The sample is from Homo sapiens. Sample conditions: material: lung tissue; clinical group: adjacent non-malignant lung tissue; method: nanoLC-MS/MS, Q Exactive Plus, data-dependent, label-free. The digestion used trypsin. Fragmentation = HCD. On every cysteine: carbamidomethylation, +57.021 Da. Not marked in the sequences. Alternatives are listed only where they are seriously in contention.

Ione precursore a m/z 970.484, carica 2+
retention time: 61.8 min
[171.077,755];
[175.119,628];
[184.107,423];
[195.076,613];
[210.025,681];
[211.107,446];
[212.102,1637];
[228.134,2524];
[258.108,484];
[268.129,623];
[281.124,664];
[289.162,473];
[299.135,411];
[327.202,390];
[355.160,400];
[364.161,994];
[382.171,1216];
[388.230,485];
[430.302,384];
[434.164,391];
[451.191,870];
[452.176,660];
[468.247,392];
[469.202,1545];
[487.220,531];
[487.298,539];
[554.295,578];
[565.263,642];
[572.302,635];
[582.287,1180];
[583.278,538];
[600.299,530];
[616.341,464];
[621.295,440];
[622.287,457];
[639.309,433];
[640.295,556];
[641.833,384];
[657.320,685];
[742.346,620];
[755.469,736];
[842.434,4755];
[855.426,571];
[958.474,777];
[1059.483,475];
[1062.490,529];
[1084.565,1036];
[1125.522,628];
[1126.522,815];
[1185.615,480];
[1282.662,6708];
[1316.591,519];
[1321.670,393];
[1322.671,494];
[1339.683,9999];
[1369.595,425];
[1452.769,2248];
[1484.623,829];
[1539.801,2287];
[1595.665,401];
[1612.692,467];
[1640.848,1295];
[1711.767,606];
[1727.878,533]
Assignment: NPSTSLGPTLEPEEVVNR picked at isotope +1 - 90%
Calculated monoisotopic mass: 1937.9694 Da
Explained intensity: 69%
From protein: Estradiol 17-beta-dehydrogenase 11 (HSD17B11, Q8NBQ5)
Protein positions: 228-245
Precursor neutral mass: 1938.953 Da (M+1 peak)
Interpreted peaks:
[171.077,755] = n/a;
[175.119,628] = y1+;
[184.107,423] = a2+;
[195.076,613] = b2-NH3+;
[210.025,681] = n/a;
[211.107,446] = n/a;
[212.102,1637] = b2+;
[228.134,2524] = n/a;
[258.108,484] = n/a;
[268.129,623] = n/a;
[281.124,664] = b3-H2O+;
[289.162,473] = y2+;
[299.135,411] = b3+;
[327.202,390] = n/a;
[355.160,400] = n/a;
[364.161,994] = n/a;
[382.171,1216] = b4-H2O+;
[388.230,485] = y3+;
[430.302,384] = n/a;
[434.164,391] = n/a;
[451.191,870] = n/a;
[452.176,660] = n/a;
[468.247,392] = n/a;
[469.202,1545] = b5-H2O+;
[487.220,531] = b5+;
[487.298,539] = y4+;
[554.295,578] = n/a;
[565.263,642] = n/a;
[572.302,635] = a6+;
[582.287,1180] = b6-H2O+;
[583.278,538] = n/a;
[600.299,530] = b6+;
[616.341,464] = y5+;
[621.295,440] = n/a;
[622.287,457] = n/a;
[639.309,433] = b7-H2O+;
[640.295,556] = b7-NH3+;
[641.833,384] = y11++;
[657.320,685] = b7+;
[742.346,620] = n/a;
[755.469,736] = n/a;
[842.434,4755] = y7+;
[855.426,571] = b9+;
[958.474,777] = n/a;
[1059.483,475] = n/a;
[1062.490,529] = n/a;
[1084.565,1036] = y9+;
[1125.522,628] = n/a;
[1126.522,815] = n/a;
[1185.615,480] = y10+;
[1282.662,6708] = y11+;
[1316.591,519] = n/a;
[1321.670,393] = y12-H2O+;
[1322.671,494] = y12-H2O+ iso1;
[1339.683,9999] = y12+;
[1369.595,425] = n/a;
[1452.769,2248] = y13+;
[1484.623,829] = n/a;
[1539.801,2287] = y14+;
[1595.665,401] = n/a;
[1612.692,467] = n/a;
[1640.848,1295] = y15+;
[1711.767,606] = n/a;
[1727.878,533] = y16+